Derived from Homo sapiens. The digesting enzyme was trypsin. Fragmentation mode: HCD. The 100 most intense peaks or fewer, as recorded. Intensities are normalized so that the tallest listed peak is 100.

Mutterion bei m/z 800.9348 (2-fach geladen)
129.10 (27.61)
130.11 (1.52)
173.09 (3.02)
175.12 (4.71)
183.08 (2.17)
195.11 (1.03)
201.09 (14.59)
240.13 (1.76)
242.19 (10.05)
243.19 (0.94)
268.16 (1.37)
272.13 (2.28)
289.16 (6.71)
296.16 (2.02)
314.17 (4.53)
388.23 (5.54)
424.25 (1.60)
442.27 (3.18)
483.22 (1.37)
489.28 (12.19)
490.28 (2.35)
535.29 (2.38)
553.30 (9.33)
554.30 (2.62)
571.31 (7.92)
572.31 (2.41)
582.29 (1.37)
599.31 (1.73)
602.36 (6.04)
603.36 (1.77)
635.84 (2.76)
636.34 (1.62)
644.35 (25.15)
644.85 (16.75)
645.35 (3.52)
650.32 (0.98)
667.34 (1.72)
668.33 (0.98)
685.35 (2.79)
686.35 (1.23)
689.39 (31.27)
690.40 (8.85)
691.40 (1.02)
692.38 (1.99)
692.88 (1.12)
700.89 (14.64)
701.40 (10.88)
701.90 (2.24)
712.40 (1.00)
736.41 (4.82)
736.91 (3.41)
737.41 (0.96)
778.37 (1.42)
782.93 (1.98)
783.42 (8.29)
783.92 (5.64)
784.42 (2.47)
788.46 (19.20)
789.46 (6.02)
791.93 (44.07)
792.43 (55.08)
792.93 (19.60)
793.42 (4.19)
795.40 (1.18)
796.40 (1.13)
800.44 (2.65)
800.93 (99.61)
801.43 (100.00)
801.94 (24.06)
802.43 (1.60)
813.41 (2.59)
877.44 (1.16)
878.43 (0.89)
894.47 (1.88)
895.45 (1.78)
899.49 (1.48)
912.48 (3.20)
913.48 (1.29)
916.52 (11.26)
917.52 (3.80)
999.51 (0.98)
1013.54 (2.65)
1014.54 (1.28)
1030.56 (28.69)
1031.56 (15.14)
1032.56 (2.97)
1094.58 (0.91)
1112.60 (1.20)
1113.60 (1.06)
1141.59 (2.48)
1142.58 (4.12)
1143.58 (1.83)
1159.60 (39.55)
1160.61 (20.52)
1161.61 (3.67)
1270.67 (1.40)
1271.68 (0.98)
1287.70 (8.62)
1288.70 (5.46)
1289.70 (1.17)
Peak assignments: 801.43: precursor^2 13C | 800.93: precursor^2 | 792.43: precursor-NH3^2 | 791.93: precursor-H2O^2 | 1159.60: y10 | 689.39: y6 | 1030.56: y9 | 644.35: y11^2 | 801.94: precursor^2 13C2 | 1160.61: y10 13C | 792.93: precursor-NH3^2 13C | 788.46: y7 | 644.85: y11^2 13C | 1031.56: y9 13C | 700.89: y12^2 | 201.09: b2 | 489.28: y4 | 916.52: y8 | 701.40: y12^2 13C | 242.19: LK internal | 553.30: b5-H2O | 690.40: y6 13C | 1287.70: y11 | 571.31: b5 | 289.16: y2 | 602.36: y5 | 789.46: y7 13C | 388.23: y3 | 1288.70: y11 13C | 736.41: y13^2 | 175.12: y1 | 314.17: b3 | 793.42: precursor-NH3^2 13C2 | 1142.58: y10-NH3 | 917.52: y8 13C | 1161.61: y10 13C2 | 645.35: y11^2 13C2 | 736.91: y13^2 13C | 912.48: b8 | 442.27: b4 | 173.09: a2 | 1032.56: y9 13C2 | 685.35: b6 | 635.84: y11-NH3^2 | 1013.54: y9-NH3 | 554.30: b5-H2O 13C | 813.41: b7 | 1141.59: y10-H2O | 572.31: b5 13C | 490.28: y4 13C | 272.13: y2-NH3 | 701.90: y12^2 13C2 | 183.08: b2-H2O | 296.16: b3-H2O | 692.38: y12-NH3^2 | 894.47: b8-H2O | 1143.58: y10-NH3 13C | 895.45: b8-NH3 | 603.36: y5 13C | 667.34: b6-H2O | 636.34: y11-NH3^2 13C | 424.25: b4-H2O | 802.43: precursor^2 13C3 | 899.49: y8-NH3 | 1270.67: y11-NH3 | 913.48: b8 13C | 1014.54: y9-NH3 13C | 686.35: b6 13C | 1112.60: b10 | 795.40: b7-H2O | 1289.70: y11 13C2 | 796.40: b7-H2O 13C | 692.88: y12-NH3^2 13C | 1113.60: b10 13C | 691.40: y6 13C2 | 999.51: b9 | 1271.68: y11-NH3 13C | 737.41: y13^2 13C2 | 243.19: LK internal 13C | 1094.58: b10-H2O
Peptide call: EALKENQVSLTVNR
Estimated confidence: very high
Modified residues: none
Calculated mass: 1599.8580 Da
Mass error: -1.9 ppm
Backbone bonds with an ion: 13 of 13
From protein: Immunoglobulin superfamily member 6 (IGSF6, O95976)
Location: 94-107
Order not fixed by the main ion series: none